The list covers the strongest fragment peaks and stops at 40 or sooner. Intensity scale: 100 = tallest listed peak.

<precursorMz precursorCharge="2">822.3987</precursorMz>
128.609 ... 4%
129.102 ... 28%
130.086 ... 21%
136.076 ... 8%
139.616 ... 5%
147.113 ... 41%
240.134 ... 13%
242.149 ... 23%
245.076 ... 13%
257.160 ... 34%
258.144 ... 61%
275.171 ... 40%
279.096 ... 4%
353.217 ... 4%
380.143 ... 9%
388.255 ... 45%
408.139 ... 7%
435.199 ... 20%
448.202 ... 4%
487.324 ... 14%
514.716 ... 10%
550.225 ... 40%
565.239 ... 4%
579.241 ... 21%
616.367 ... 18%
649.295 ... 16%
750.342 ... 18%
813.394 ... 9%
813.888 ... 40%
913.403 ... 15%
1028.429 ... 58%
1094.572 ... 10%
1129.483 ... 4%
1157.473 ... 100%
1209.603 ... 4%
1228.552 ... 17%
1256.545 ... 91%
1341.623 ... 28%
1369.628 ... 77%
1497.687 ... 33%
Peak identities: 147.11 = y(1) +K | 275.17 = y(2) +Q | 388.26 = y(3) +L | 487.32 = y(4) +V | 616.37 = y(5) +E | 1094.57 = y(9) | 1209.60 = y(10) +D | 435.20 = b(3) +RYD | 550.23 = b(4) +D | 649.30 = b(5) +V | 750.34 = b(6) +T | 913.40 = b(7) +Y | 1028.43 = b(8) +D | 514.72 = b(8)(2+) | 1157.47 = b(9) +E | 579.24 = b(9)(2+) | 1256.55 = b(10) +V | 1369.63 = b(11) +L | 1497.69 = b(12) +Q | 129.10 = y(1)-H2O | 130.09 = y(1)-NH3 | 257.16 = y(2)-H2O | 258.14 = y(2)-NH3 | 448.20 = b(7)-H2O(2+) | 1129.48 = a(9) | 1228.55 = a(10) | 813.39 = prec-H2O(2+) | 813.89 = prec-NH3(2+) | 242.15 = int. LQ | 245.08 = int. DE | 279.10 = int. YD | 380.14 = int. TYD | 408.14 = int. YDE | 136.08 = imm Y
Leading candidate: RYDDVTYDEVLQK
ID confidence: 99%
Mods: none | Elemental formula: C72H110N18O26 | Calculated monoisotopic mass: 1642.7839 Da | Matched intensity: 94% | Cleavages seen: 10 of 12 | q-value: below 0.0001 | From protein: Uridylate kinase (pyrH, A1B965) | Position in protein: 186-198 | Measured neutral mass: 1642.783 Da | Order not fixed by the main ion series: R1-D3

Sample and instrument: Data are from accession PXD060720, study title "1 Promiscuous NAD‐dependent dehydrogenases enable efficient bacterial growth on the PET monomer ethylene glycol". Organism(s): Paracoccus denitrificans SD1. The sample: material: cells. Proteins were proteolysed with trypsin. Spectra from Orbitrap Exploris 480, fragmentation method HCD.